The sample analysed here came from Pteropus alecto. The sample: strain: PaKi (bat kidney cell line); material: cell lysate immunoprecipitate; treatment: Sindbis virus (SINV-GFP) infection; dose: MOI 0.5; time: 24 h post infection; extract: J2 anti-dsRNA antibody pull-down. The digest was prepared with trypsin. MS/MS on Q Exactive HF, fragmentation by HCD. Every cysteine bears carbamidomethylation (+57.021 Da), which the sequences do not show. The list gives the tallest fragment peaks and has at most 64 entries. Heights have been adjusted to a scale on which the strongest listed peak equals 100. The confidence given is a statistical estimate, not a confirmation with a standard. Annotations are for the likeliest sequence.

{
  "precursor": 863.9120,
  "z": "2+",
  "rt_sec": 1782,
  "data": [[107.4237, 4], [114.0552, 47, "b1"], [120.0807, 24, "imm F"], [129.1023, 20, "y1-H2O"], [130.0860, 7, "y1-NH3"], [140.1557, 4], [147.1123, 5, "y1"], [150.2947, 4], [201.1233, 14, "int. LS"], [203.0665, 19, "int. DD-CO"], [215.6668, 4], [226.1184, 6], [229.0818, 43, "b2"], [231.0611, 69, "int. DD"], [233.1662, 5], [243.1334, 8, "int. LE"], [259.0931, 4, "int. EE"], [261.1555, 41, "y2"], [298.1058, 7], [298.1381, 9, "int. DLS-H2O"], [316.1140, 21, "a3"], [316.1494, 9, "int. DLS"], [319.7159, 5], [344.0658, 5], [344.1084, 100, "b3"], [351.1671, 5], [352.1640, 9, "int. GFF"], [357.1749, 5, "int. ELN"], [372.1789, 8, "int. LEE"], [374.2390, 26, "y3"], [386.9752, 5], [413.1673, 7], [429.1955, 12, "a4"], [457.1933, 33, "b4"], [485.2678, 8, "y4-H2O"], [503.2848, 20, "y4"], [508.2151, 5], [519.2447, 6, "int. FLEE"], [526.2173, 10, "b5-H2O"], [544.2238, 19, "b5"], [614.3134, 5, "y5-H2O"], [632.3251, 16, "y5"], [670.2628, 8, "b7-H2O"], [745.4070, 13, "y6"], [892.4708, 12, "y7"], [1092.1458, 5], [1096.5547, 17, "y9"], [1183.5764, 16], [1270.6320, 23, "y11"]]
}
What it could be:
* (ac)-ADDLSSGFFLEELNK | 99%
Mods: acetylation on the N-terminus; Mass error: -0.2 ppm; Intensity explained: 89%; Cleavages seen: 13 of 14; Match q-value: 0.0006; Residues whose order the peaks leave open: G7-F8